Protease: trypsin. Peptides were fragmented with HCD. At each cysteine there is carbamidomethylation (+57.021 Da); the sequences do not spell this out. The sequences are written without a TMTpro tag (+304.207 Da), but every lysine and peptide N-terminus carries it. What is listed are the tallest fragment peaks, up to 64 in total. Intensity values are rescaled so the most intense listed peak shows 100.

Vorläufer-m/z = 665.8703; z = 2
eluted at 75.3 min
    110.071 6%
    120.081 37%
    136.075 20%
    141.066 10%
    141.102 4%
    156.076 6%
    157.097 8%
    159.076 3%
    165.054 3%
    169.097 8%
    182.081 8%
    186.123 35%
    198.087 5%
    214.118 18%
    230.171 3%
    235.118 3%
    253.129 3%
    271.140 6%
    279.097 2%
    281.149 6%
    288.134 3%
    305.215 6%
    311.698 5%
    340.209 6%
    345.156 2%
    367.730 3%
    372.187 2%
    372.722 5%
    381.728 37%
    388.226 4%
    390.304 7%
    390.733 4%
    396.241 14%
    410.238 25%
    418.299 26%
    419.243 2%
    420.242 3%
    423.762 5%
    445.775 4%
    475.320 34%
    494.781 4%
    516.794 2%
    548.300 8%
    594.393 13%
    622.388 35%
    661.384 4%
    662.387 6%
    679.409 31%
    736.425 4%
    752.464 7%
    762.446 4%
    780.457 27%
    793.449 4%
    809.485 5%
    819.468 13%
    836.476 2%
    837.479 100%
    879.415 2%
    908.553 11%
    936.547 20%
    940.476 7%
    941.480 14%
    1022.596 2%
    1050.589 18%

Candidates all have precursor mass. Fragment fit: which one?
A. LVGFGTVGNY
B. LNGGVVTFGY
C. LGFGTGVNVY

C (LGFGTGVNVY).

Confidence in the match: 99%
Marked peaks:
- Imm-F, 120.081
- Imm-Y, 136.075
- int. GT-18, 141.066
- int. GV, 157.097
- int. GT, 159.076
- y_1, 182.081
- int. VN-28, 186.123
- int. VN, 214.118
- int. GVN, 271.140
- y_2, 281.149
- cleaved tag, 305.215
- int. TGVN, 372.187
- a_1, 390.304
- b_1, 418.299
- b_2, 475.320
- a_3, 594.393
- b_3, 622.388
- b_4, 679.409
- a_5, 752.464
- b_5-18, 762.446
- b_5, 780.457
- a_6, 809.485
- b_6-18, 819.468
- b_6, 837.479
- a_7, 908.553
- b_7, 936.547
- a_8, 1022.596
- b_8, 1050.589